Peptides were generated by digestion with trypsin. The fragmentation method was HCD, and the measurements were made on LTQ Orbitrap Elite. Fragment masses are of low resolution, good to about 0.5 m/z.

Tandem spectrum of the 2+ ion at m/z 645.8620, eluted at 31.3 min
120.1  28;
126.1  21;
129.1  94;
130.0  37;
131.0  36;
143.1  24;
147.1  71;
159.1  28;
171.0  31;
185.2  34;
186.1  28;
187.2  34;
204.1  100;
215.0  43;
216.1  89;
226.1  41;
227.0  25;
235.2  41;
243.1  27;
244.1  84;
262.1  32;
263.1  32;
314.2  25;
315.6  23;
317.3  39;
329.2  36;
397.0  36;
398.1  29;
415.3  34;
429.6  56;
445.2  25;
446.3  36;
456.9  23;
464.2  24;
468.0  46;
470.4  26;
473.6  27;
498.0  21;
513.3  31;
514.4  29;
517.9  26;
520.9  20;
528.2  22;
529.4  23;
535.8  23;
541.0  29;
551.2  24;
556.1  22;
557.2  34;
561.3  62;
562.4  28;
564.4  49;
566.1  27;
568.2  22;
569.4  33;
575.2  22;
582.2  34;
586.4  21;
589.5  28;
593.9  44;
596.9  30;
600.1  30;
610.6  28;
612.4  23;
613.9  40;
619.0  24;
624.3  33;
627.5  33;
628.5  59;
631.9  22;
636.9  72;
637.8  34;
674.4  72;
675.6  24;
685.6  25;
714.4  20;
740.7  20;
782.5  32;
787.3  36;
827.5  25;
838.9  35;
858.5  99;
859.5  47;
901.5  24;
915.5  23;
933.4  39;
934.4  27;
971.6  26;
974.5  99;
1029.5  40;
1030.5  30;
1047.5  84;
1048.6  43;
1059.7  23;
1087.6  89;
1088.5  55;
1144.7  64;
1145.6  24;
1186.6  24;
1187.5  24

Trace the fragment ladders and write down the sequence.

The neutral mass calculated from the precursor m/z 645.8620 and charge 2+ is 1289.709 Da.

For the y series, read from the C-terminus and start from water plus a proton (19.018):
y1 147.1: +128.1 = K/Q
y2 204.1: +57.0 = G
y3 317.3: +113.2 = L/I
y4 464.2: +146.9 = F
y5 551.2: +87.0 = S
Last y -> MH+ (whole peptide): 739.5 = a gap (residues unknown)

b series, read from the N-terminus, starting from a proton (1.007):
b2 143.1: +142.1 = a gap consistent with A + A
b ion 513.3: +370.2 = a gap (residues unknown)
b ion 612.4: +99.1 = V
b ion 827.5: +215.1 = a gap (could be K/Q + S, or N + T, in either order)
b ion 974.5: +147.0 = F
b ion 1087.6: +113.1 = L/I
b ion 1144.7: +57.1 = G
From the last b ion to the whole peptide (MH+ - H2O): 128.0 = K/Q

From b 612.4, y 551.2 and the neutral mass: 128.1 = K/Q

The steps fix (142.1 Da)(370.2 Da)V(K/Q)SFLG(K/Q), where a mass stands for residues that they leave open. Read L as L or I.

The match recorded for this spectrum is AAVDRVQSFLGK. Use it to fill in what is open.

- AA: calculated 142.074, observed 142.1
- VDR: calculated 370.196, observed 370.2
The whole peptide comes to 1289.709 Da, against 1289.709 measured.

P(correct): 0.99
Assigned peaks:
120.1  imm F
129.1  y1-H2O
143.1  b2
147.1  y1
204.1  y2
317.3  y3
446.3  y4-H2O
464.2  y4
468.0  y8 2+
513.3  b5
551.2  y5
610.6  y11 2+
612.4  b6
636.9  p-H2O 2+
827.5  b8
974.5  b9
1087.6  b10
1088.5  b10 isotope
1144.7  b11
1145.6  b11 isotope